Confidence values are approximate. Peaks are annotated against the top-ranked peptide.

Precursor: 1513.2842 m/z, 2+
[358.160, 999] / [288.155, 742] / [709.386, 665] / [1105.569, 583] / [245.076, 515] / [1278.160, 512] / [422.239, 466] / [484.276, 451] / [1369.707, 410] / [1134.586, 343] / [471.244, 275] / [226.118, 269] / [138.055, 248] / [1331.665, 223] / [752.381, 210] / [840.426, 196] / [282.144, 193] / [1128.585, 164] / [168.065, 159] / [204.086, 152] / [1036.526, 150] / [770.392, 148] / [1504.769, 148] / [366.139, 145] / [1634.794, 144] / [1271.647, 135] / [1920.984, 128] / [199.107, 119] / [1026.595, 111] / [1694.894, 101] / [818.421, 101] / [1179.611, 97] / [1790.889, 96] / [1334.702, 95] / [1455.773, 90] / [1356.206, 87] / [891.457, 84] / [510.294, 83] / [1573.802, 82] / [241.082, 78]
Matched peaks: b3 at 358.160, y3 at 288.155, y7 at 709.386, y11 at 1105.569, b2 at 245.076, y25^2 at 1278.160, internal PQPV at 422.239, y5 at 484.276, b26^2 at 1369.707, b4 at 471.244, internal PQ at 226.118, y13 at 1331.665, b7-18 at 752.381, y8 at 840.426, y22^2 at 1128.585, b7 at 770.392, p-17^2 at 1504.769, b24^2 at 1271.647, b18 at 1920.984, internal PT at 199.107, b16 at 1694.894, y26^2 at 1334.702, y28^2 at 1455.773, internal PTTPI at 510.294, y16 at 1573.802
Potential peptides: {"DEILPTTPISEQKGGKPEPPAMPQPVPTA": "90%"}
PTMs: none; Molecular formula: C134H217N33O44S; Calculated monoisotopic mass: 3024.5478 Da; Error: +2.0 ppm; Share of listed intensity explained: 78%; Bond coverage: 12 of 28; Protein match: Small ribosomal subunit protein uS3 (RPS3, P23396); Protein's organism: Homo sapiens; Order taken from the database: P5-T7, P8-K13, G14-K16, P17-E18, P19-A21, P23-Q24, P25-V26, P27-A29

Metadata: Biological source: Homo sapiens. Sample details: method: strong cation exchange fractionation; extract: strong cation exchange peptide fraction; fraction: SCX fraction 3. These are HCD spectra.